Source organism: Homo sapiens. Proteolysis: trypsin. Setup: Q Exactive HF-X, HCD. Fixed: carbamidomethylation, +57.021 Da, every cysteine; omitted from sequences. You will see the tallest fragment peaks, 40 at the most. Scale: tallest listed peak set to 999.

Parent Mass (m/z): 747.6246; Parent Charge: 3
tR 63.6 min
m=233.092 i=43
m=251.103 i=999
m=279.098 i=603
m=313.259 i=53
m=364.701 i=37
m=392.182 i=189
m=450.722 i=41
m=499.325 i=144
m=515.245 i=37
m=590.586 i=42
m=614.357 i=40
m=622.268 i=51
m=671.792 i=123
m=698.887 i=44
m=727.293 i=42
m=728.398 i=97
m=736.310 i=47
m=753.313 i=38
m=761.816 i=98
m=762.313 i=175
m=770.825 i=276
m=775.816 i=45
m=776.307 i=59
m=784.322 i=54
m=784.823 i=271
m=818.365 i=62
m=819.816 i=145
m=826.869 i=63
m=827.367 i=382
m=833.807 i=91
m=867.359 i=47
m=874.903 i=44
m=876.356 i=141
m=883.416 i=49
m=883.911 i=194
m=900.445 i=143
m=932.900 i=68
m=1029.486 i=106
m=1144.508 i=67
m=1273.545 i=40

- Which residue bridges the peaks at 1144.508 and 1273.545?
  The residue mass of glutamate (E) is 129.043, which matches the gap of 129.037.

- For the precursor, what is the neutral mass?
  The expression (m/z − 1.00728) × 3 evaluates to 2239.852 Da.

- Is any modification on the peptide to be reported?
  Yes, it has phosphorylation on S5, phosphorylation on S7, a heavy SILAC label on R17 and a SILAC label on K18.

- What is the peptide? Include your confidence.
  DYLLS(ph)ES(ph)EDEGDNDGER(+6)K(+4)
Match confidence: almost certain

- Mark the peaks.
  251.103  a2
279.098  b2
313.259  y2
364.701  y6^2+
392.182  b3
450.722  y8^2+
499.325  y4
515.245  y9^2+
614.357  y5
671.792  y12-H3PO4^2+
728.398  y6
736.310  y13-H3PO4^2+
819.816  y14-H3PO4^2+
876.356  y15-H3PO4^2+
883.416  y8-NH3
900.445  y8
932.900  y16-H3PO4^2+
1029.486  y9
1144.508  y10
1273.545  y11